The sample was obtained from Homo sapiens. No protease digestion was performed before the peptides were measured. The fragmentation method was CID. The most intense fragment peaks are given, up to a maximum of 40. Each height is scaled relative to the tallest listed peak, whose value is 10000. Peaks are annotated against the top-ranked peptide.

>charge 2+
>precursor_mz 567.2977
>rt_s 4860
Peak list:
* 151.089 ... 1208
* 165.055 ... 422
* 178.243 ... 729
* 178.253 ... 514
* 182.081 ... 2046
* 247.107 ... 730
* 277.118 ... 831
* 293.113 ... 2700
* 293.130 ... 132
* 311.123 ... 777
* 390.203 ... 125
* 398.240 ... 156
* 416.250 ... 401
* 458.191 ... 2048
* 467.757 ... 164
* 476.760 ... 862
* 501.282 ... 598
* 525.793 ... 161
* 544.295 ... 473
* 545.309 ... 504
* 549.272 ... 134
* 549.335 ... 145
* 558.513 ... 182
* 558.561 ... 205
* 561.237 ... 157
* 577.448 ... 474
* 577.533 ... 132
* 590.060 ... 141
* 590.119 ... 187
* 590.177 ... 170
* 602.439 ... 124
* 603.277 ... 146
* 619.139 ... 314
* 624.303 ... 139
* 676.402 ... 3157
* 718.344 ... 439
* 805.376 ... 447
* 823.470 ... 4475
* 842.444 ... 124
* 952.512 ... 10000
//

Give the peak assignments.
y1 182.081 | internal FE 277.118 | y2-18 293.113 | y2 311.123 | internal LFE 390.203 | b4-18 398.240 | b4 416.250 | y3 458.191 | b8-18^2 467.757 | b8^2 476.760 | b5-18 545.309 | b6 676.402 | y5 718.344 | y6 805.376 | b7 823.470 | b8 952.512

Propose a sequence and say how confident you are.
KSLSFLFEY (confidence 99%)

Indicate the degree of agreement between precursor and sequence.
+0.3 ppm, based on a calculated m/z of 567.2975.

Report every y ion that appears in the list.
y1, y2, y3, y5 and y6.

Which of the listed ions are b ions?
b4, b6, b7 and b8.